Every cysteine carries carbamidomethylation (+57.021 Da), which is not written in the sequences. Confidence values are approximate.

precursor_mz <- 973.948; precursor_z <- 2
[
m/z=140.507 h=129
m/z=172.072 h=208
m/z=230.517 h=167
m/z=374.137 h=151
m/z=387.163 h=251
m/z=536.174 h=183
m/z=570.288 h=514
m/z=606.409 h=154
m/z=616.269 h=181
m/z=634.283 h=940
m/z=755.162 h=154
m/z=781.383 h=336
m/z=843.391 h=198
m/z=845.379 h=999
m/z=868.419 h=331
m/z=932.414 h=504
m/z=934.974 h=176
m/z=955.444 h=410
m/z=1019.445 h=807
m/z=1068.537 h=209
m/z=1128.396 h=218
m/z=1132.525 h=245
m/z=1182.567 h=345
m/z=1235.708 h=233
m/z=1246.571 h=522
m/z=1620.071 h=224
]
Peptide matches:
1) NGNTNSLNLSSPNPM[Oxidation]ENK, probability 0.90
PTMs: oxidation on M15
Molecular formula: C77H127N25O32S
Theoretical neutral mass: 1945.8800 Da
Share of listed intensity explained: 79%
Protein's organism: Homo sapiens
Marked peaks: 172.07 [b2]; 374.14 [internal PM[Oxidation]E]; 387.16 [b4]; 570.29 [y5-CH4SO]; 616.27 [y5-H2O]; 634.28 [y5]; 781.38 [y7-CH4SO]; 845.38 [y7]; 868.42 [y8-CH4SO]; 932.41 [y8]; 955.44 [y9-CH4SO]; 1019.45 [y9]; 1068.54 [y10-CH4SO]; 1132.53 [y10]; 1182.57 [y11-CH4SO]; 1246.57 [y11]

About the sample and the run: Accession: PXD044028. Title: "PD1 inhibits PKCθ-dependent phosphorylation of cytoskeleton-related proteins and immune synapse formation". Origin (species): Homo sapiens. Sample conditions: material: primary CD4 T cells; extract: anti-PKCθ immunoprecipitation. enzyme=trypsin.